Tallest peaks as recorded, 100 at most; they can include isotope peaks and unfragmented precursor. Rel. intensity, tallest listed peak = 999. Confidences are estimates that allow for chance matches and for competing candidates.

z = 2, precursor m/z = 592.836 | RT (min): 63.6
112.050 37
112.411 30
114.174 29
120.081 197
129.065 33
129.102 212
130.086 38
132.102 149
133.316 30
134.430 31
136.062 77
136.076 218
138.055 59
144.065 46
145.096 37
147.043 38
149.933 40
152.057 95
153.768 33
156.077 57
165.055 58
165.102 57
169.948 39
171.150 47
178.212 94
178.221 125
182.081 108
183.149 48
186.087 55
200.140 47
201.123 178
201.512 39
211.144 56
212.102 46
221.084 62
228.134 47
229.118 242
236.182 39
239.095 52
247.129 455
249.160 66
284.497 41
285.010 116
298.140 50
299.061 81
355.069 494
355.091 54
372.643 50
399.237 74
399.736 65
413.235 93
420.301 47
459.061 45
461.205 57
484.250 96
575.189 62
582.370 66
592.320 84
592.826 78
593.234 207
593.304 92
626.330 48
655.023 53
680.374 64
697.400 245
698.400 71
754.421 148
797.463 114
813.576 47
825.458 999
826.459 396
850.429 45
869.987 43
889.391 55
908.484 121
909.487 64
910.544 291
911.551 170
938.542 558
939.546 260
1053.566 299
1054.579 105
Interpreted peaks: 132.102 -> y1, 247.129 -> y2, 582.370 -> b5, 697.400 -> b6, 754.421 -> b7, 825.458 -> b8, 413.235 -> b8++, 938.542 -> b9, 1053.566 -> b10, 229.118 -> y2-H2O, 680.374 -> b6-NH3, 797.463 -> a8, 910.544 -> a9, 129.065 -> internal GA, 698.400 -> b6 iso1, 826.459 -> b8 iso1, 911.551 -> a9 iso1, 939.546 -> b9 iso1, 1054.579 -> b10 iso1
ID: LQRLADGAIDL
Certainty: 99%
Next best: none found
Elemental formula: C51H89N15O17 | Monoisotopic mass: 1183.6561 Da | Matched intensity: 50% | Cleavages seen: 6 of 10 | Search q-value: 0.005 | Species: Homo sapiens | Precursor neutral mass: 1183.657 Da

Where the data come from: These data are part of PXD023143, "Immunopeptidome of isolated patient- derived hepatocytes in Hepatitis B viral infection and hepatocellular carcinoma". organism=Homo sapiens. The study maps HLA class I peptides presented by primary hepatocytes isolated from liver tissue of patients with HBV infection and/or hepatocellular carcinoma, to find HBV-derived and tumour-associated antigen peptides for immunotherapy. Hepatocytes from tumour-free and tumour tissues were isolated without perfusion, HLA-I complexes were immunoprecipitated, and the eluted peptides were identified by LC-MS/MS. Recorded for this sample: extract: HLA-I bound peptides (immunoprecipitation). The analysis was done without digesting the sample with a protease. Fragmentation: HCD; instrument: Orbitrap Fusion Lumos.